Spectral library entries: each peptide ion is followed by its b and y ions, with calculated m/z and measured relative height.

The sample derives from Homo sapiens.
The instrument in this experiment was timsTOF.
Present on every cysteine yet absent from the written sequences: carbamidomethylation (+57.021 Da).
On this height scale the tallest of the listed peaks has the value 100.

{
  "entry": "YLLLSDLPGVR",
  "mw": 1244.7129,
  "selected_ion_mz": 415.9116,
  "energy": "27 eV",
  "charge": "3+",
  "data": {"214.634": [16, "y4++"], "271.176": [6, "y5++"], "274.187": [7, "y2"], "331.209": [24, "y3"], "390.239": [4, "b3"], "428.262": [100, "y4"], "485.290": [6, "y9++"], "541.346": [28, "y5"], "590.355": [8, "b5"], "656.373": [13, "y6"], "705.382": [32, "b6"], "818.466": [10, "b7"]}
}

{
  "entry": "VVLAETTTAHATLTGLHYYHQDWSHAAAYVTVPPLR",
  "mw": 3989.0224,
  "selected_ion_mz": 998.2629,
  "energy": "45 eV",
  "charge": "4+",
  "data": {"383.265": [100, "b4"], "482.309": [58, "y4"], "581.377": [59, "y5"], "682.425": [50, "y6"], "781.493": [81, "y7"], "858.968": [59, "b17++"], "940.499": [56, "b18++"], "944.556": [45, "y8"], "1086.631": [74, "y10"], "1137.558": [74, "y19++"]}
}

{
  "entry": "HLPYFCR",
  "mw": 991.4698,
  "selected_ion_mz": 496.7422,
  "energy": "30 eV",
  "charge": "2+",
  "data": {"251.150": [19, "b2"], "335.150": [17, "y2"], "482.218": [10, "y3"], "645.281": [6, "y4"], "742.334": [100, "y5"], "855.418": [23, "y6"]}
}

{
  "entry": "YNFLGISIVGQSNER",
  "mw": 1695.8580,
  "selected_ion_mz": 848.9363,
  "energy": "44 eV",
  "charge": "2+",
  "data": {"278.114": [100, "b2"], "425.182": [42, "b3"], "505.237": [78, "y4"], "538.266": [26, "b4"], "595.287": [33, "b5"], "633.295": [37, "y5"], "690.317": [60, "y6"], "708.372": [40, "b6"], "789.385": [45, "y7"], "795.404": [36, "b7"], "902.469": [29, "y8"], "908.488": [42, "b8"], "989.501": [57, "y9"], "1007.556": [6, "b9"], "1102.585": [56, "y10"], "1159.607": [12, "y11"], "1272.691": [6, "y12"]}
}

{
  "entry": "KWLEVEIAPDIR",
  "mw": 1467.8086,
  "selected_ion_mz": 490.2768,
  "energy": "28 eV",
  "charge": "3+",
  "data": {"288.203": [100, "y2"], "403.230": [52, "y3"], "500.283": [53, "y4"], "571.320": [57, "y5"], "656.377": [30, "b5"], "684.404": [30, "y6"], "785.419": [43, "b6"], "813.446": [84, "y7"]}
}

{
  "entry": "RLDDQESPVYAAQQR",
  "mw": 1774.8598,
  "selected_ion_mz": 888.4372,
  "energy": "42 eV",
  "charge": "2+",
  "data": {"385.219": [24, "b3"], "500.246": [100, "b4"], "628.305": [33, "b5"], "757.348": [24, "b6"], "844.380": [31, "b7"], "932.495": [51, "y8"], "1203.564": [58, "b10"], "1276.628": [28, "y11"]}
}